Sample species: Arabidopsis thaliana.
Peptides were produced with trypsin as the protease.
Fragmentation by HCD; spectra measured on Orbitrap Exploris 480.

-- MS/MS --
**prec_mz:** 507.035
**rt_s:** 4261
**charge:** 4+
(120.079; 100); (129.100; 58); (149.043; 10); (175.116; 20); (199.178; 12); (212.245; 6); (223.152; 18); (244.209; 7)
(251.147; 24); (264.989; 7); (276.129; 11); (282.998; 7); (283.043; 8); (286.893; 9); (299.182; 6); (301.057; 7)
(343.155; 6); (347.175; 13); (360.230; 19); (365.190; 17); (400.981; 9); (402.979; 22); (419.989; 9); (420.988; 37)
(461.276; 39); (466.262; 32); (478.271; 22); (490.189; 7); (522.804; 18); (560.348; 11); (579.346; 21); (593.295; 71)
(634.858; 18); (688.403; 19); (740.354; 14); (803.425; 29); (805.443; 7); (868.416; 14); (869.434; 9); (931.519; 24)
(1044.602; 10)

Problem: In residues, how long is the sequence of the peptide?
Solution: Length: 17 residues.

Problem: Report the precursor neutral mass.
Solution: 2024.111 Da, calculated as (m/z − 1.00728) × 4.

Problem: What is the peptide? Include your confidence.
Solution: HLNLDFQLIKDQVTGKR
Conf.: high
Competing matches: none found

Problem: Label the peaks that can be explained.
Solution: imm F at 120.079; b5 at 593.295; y4 at 461.276; y8^2+ at 466.262; y7 at 803.425; y8 at 931.519; b2 at 251.147; b4 at 478.271; y10^2+ at 579.346; y1 at 175.116; y3 at 360.230; y6 at 688.403; y9^2+ at 522.804; a2 at 223.152; y11-17^2+ at 634.858; b3 at 365.190; b7 at 868.416; b3-18 at 347.175; y5 at 560.348; internal-FQ at 276.129; y9 at 1044.602; internal-NLD at 343.155

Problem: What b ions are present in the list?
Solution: b2, b3, b4, b5 and b7.

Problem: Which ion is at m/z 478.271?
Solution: The ion at m/z 478.271 is b4, corresponding to the first 4 residues (HLNL), charge 1+.